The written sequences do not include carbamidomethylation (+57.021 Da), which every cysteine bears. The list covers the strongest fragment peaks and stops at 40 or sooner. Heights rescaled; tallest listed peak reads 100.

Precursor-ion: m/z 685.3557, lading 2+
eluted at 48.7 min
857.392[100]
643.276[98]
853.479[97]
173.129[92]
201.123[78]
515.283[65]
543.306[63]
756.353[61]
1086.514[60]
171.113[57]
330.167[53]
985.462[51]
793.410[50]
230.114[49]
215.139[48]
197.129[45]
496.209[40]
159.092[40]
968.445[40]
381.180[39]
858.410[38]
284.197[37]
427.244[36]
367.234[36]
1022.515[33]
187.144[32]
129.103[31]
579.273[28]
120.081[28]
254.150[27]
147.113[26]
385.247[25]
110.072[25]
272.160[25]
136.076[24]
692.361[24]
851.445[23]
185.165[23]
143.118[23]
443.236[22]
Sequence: LGLTQTIFDM(ox)SK
Assignment confidence: 0.99
Modified residues: oxidation on M10; Formula: C60H100N14O20S; Matched intensity: 57%; Bonds covered: 8 of 11; From protein: Outer membrane protein TolC (tolC, A0A6L9JMY8); Protein positions: 91-102; Organism: Photorhabdus laumondii
What each peak is:
- imm. F, 120.081
- y1-H2O, 129.103
- a2, 143.118
- y1, 147.113
- b2, 171.113
- internal-LT-CO, 187.144
- internal-LT-H2O, 197.129
- internal-LT, 215.139
- internal-TQ, 230.114
- internal-GLT-H2O, 254.150
- internal-GLT, 272.160
- b3, 284.197
- b4-H2O, 367.234
- y3, 381.180
- b4, 385.247
- y4, 496.209
- y5-CH4SO, 579.273
- y5, 643.276
- y6-CH4SO, 692.361
- y6, 756.353
- y7-CH4SO, 793.410
- y8-NH3, 968.445
- y8, 985.462
- y9-CH4SO, 1022.515
- y9, 1086.514

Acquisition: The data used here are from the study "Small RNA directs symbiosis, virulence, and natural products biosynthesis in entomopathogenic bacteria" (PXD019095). Sample origin: Photorhabdus laumondii. Protein digestion was performed with trypsin. Source instrument: Q Exactive.